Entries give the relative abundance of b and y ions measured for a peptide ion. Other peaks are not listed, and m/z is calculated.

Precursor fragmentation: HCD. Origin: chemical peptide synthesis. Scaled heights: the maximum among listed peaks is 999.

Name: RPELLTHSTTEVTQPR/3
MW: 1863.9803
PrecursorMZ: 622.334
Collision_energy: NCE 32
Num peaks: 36
175.119 67 y1
254.161 81 b2
272.172 216 y2
355.713 27 b6²⁺
383.204 81 b3
400.230 95 y3
424.243 716 b7²⁺
466.246 13 y8²⁺
467.759 675 b8²⁺
496.288 135 b4
501.278 472 y4
518.283 149 b9²⁺
568.807 81 b10²⁺
578.291 216 y10²⁺
600.346 513 y5
609.372 283 b5
628.815 27 y11²⁺
633.328 310 b11²⁺
682.862 67 b12²⁺
685.357 13 y12²⁺
710.420 999 b6
729.389 500 y6
733.386 54 b13²⁺
741.899 40 y13²⁺
797.415 67 b14²⁺
806.420 13 y14²⁺
830.437 742 y7
845.942 27 b15²⁺
847.478 203 b7
854.947 40 y15²⁺
931.484 688 y8
934.510 27 b8
1018.516 783 y9
1035.558 13 b9
1155.575 40 y10
1256.623 13 y11

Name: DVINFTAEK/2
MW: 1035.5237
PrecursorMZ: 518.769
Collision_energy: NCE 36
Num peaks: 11
147.113 300 y1
215.103 959 b2
276.155 330 y2
328.187 50 b3
347.193 649 y3
442.230 20 b4
448.240 699 y4
589.298 10 b5
595.309 599 y5
709.352 999 y6
822.436 749 y7

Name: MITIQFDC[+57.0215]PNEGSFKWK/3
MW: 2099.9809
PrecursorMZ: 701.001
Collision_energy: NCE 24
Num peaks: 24
147.113 52 y1
245.132 431 b2
333.192 86 y2
346.180 276 b3
459.264 34 b4
461.287 34 y3
546.777 86 y9²⁺
587.322 34 b5
608.355 17 y4
626.793 121 y10²⁺
684.306 103 y11²⁺
734.391 17 b6
752.409 86 y6
757.840 293 y12²⁺
821.870 517 y13²⁺
878.412 258 y14²⁺
881.452 34 y7
928.935 999 y15²⁺
985.477 86 y16²⁺
995.495 17 y8
1092.547 103 y9
1252.578 52 y10
1367.605 17 y11
1514.673 34 y12

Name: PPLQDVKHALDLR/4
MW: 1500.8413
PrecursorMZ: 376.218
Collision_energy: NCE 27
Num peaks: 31
175.119 180 y1
195.113 30 b2
258.661 40 y4²⁺
288.203 659 y2
305.840 100 b8³⁺
308.197 100 b3
317.863 879 y8³⁺
362.709 539 y6²⁺
403.230 999 y3
405.556 20 b11³⁺
426.756 340 y7²⁺
436.255 140 b4
436.586 50 y11³⁺
458.256 190 b8²⁺
468.937 859 y12³⁺
476.290 190 y8²⁺
493.775 410 b9²⁺
516.314 400 y4
533.804 200 y9²⁺
551.282 689 b5
587.351 529 y5
597.833 320 y10²⁺
607.830 10 b11²⁺
650.351 10 b6
654.375 410 y11²⁺
664.372 30 b12²⁺
724.410 350 y6
778.446 50 b7
852.505 60 y7
951.573 20 y8
1066.600 10 y9

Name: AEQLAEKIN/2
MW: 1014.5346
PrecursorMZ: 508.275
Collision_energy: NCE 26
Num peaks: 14
133.061 343 y1
201.087 916 b2
246.145 83 y2
329.146 739 b3
374.240 260 y3
408.235 801 y7²⁺
442.230 94 b4
503.282 406 y4
513.267 94 b5
574.320 999 y5
642.309 135 b6
687.404 749 y6
815.462 510 y7
883.488 239 b8